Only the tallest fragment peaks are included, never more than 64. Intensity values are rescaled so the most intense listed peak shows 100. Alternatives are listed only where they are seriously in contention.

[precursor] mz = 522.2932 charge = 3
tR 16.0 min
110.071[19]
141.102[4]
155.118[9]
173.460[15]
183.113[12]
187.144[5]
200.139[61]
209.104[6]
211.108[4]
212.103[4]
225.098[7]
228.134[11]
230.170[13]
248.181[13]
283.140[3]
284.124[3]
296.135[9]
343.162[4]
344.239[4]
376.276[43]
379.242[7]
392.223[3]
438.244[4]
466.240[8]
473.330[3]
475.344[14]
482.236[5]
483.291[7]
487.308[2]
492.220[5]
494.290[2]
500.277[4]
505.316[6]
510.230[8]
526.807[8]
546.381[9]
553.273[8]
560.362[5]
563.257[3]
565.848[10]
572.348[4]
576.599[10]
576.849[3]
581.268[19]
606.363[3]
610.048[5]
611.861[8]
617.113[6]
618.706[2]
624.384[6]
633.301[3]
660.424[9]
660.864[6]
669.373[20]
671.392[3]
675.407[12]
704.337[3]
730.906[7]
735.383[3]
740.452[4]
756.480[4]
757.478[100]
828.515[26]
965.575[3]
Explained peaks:
  376.276 y1 +K[+229.1629]
  475.344 y2 +V
  546.381 y3 +A
  660.424 y4 +N
  757.478 y5 +P
  379.242 y5(2+)
  828.515 y6 +A
  965.575 y7 +H
  483.291 y7(2+)
  526.807 y8(2+) +S
  611.861 y10(2+) +GI
  669.373 y11(2+) +D
  228.134 b2 +NL
  343.162 b3 +D
  740.452 y5-NH3
  660.864 y11-NH3(2+)
  211.108 b2-NH3
  200.139 a2
  209.104 int(HA)
  212.103 int(PN)
  225.098 int(SH)
  283.140 int(APN)
  296.135 int(SHA)
  110.071 Imm-H
  230.170 tag ion
Top candidate: NLDGISHAPNAVK[+229.1629]
P(correct): 0.99
Mods: a TMT 6/10/11-plex tag on K13
Monoisotopic mass: 1563.8572 Da
Error: +0.4 ppm
Intensity explained: 63%
Bonds covered: 10 of 12
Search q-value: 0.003
Protein match: Gamma-glutamyl hydrolase (GGH, Q92820)
Protein positions: 254-266
Taxon: Homo sapiens
Measured neutral mass: 1563.858 Da
Residues whose order the peaks leave open: N1-L2, G4-I5

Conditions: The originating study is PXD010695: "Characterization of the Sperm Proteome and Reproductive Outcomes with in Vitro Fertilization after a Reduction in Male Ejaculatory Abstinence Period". The sample material stems from Homo sapiens. Experimental condition: material: sperm from semen; clinical group: normal. Enzyme: trypsin. Instrument: Orbitrap Fusion, HCD.